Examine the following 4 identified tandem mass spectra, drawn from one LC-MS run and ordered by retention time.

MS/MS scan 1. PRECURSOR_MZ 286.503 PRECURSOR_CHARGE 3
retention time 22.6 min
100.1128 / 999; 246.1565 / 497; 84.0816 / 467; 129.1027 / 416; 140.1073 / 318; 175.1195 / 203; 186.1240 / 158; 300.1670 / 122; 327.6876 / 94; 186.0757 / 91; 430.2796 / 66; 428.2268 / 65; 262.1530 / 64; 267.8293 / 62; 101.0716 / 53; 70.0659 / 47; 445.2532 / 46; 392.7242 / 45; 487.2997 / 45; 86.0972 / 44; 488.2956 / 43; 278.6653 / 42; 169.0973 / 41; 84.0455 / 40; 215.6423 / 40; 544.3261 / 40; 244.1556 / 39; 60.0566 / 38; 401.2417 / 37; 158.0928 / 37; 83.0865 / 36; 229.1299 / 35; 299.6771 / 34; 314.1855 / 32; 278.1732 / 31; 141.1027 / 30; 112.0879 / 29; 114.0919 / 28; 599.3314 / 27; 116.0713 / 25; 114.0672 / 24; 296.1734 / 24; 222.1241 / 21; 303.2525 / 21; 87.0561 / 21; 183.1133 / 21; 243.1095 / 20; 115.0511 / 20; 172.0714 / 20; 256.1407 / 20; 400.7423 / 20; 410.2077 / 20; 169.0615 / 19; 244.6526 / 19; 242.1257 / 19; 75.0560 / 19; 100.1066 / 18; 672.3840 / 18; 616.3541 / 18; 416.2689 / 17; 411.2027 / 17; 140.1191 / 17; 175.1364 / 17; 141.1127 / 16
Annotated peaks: 84.0455: imm(Q-NH3) | 84.0816: imm(K-NH3) | 101.0716: imm(Q) | 112.0879: imm(R-NH3) | 158.0928: y1-NH3 | 169.0973: b2-NH3 | 175.1195: y1 | 186.1240: b2 | 215.6423: y3++ | 229.1299: y2-NH3 | 243.1095: QGG internal | 244.1556: y4++ | 246.1565: y2 | 296.1734: b3-H2O | 314.1855: b3 | 400.7423: y7++ | 411.2027: b5-NH3 | 428.2268: b5 | 430.2796: y3 | 487.2997: y4 | 544.3261: y5 | 672.3840: y6
Possible identities:
  GKQGGK[+56.0262]AR: 0.90
Modified residues: propionylation on K6
Elemental formula: C35H64N14O11
Explained intensity: 39%

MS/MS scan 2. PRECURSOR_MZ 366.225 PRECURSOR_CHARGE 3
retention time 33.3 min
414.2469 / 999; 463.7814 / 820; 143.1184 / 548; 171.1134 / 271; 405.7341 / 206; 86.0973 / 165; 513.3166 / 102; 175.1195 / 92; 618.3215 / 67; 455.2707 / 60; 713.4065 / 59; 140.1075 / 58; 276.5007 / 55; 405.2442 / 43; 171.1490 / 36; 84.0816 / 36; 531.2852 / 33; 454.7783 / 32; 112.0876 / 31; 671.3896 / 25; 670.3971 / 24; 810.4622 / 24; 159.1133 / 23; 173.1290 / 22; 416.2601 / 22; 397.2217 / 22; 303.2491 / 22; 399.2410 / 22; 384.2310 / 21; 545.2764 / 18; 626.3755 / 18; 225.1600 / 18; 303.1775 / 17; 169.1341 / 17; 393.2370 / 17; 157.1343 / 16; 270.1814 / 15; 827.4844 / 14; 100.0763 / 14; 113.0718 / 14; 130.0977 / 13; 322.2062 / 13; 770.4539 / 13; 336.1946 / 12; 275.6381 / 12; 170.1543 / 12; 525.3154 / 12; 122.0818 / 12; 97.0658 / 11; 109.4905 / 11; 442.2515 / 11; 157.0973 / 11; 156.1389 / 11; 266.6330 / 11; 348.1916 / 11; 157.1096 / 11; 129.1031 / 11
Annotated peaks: 112.0876: imm(R-NH3) | 143.1184: a2 | 157.1096: y1-H2O | 171.1134: b2 | 175.1195: y1 | 270.1814: b3 | 276.5007: y6+++ | 303.1775: y2 | 322.2062: y4++ | 405.2442: y6-H2O++ | 405.7341: y6-NH3++ | 414.2469: y6++ | 442.2515: y3-NH3 | 454.7783: y7-H2O++ | 455.2707: y7-NH3++ | 463.7814: y7++ | 513.3166: y8++ | 525.3154: PSK[+56.0262]R internal | 626.3755: y4-NH3 | 713.4065: y5-NH3 | 810.4622: y6-NH3 | 827.4844: y6
Possible identities:
  AVVPSK[+56.0262]RQR: 0.90
Modified residues: propionylation on K6
Elemental formula: C47H85N17O13
Explained intensity: 80%

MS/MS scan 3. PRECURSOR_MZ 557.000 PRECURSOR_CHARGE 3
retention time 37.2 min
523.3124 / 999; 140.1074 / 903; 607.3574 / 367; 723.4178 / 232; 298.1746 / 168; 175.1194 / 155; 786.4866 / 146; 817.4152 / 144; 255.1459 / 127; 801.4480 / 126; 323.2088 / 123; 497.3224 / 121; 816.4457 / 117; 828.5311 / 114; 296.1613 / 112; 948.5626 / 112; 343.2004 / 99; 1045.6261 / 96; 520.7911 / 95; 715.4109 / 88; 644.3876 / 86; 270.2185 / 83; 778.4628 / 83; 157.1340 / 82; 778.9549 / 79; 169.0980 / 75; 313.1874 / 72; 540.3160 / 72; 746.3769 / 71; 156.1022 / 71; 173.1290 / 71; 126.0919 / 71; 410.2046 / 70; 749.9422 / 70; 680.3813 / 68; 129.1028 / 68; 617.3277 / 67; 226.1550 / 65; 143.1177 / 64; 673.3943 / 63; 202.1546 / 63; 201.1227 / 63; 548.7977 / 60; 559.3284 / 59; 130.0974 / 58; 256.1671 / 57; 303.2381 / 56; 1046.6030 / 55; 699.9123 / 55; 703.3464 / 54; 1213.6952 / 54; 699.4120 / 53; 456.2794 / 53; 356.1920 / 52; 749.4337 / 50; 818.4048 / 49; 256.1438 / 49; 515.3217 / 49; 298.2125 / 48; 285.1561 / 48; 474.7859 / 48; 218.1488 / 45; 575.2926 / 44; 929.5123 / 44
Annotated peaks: 173.1290: a2 | 175.1194: y1 | 201.1227: b2 | 255.1459: y2-NH3 | 323.2088: PPK internal | 343.2004: SAK[+56.0262] internal | 456.2794: b4 | 474.7859: y8++ | 497.3224: y4 | 523.3124: y9++ | 607.3574: y11++ | 699.4120: b13++ | 699.9123: b13++ M+1 | 723.4178: y6 | 778.4628: y14++ | 801.4480: b8-NH3 | 948.5626: y8 | 1045.6261: y9 | 1213.6952: y11
Possible identities:
  LSAK[+56.0262]PAPPKPEPKPR: 0.90
Modified residues: propionylation on K4
Elemental formula: C77H129N21O20
Explained intensity: 42%
Source protein: High mobility group nucleosome-binding domain-containing protein 3 (HMGN3, Q15651)

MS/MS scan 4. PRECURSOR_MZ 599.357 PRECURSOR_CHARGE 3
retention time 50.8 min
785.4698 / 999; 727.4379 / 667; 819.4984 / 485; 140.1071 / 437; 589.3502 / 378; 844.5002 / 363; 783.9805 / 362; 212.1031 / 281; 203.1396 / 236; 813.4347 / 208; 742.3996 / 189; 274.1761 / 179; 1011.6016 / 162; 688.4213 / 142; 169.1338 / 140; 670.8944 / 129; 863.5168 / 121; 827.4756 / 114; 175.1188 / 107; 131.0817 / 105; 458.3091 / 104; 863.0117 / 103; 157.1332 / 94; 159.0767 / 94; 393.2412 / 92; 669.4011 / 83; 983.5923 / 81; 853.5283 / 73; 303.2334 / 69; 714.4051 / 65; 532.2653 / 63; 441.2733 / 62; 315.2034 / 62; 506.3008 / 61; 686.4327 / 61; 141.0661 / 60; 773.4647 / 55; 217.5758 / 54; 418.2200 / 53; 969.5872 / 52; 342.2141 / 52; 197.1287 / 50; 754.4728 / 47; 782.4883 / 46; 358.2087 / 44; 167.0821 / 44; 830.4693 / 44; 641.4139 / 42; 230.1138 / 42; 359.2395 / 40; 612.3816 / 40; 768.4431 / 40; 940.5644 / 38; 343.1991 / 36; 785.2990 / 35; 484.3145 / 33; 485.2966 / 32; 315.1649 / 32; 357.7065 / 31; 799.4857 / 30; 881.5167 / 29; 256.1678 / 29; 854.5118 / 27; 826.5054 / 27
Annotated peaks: 131.0817: a2 | 141.0661: b2-H2O | 159.0767: b2 | 169.1338: PV-CO internal | 175.1188: y1 | 197.1287: PV internal | 212.1031: b3-H2O | 230.1138: b3 | 315.2034: a4 | 342.2141: y2-NH3 | 343.1991: b4 | 359.2395: y2 | 393.2412: y6++ | 458.3091: y3 | 485.2966: y7++ | 506.3008: b9++ | 589.3502: y4 | 612.3816: b6 | 670.8944: y10++ | 688.4213: y5 | 727.4379: y11++ | 768.4431: y6-NH3 | 783.9805: y12++ | 785.4698: y6 | 819.4984: y13++ | 827.4756: b8 | 854.5118: y14-NH3++ | 863.0117: y14++ | 863.5168: y14++ M+1 | 969.5872: y7 | 1011.6016: b9
Possible identities:
  ASAILRSQK[+56.0262]PVMVK[+56.0262]R: 0.90
Modified residues: propionylation on K9 and propionylation on K14
Elemental formula: C79H142N24O21S
Explained intensity: 64%
Source protein: Large ribosomal subunit protein eL28 (RPL28, P46779)

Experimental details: Organism: Homo sapiens. Sample details: strain: U2OS; material: cells (histone gel bands from total extract). The protease here was trypsin. Setup: Q Exactive HF, HCD.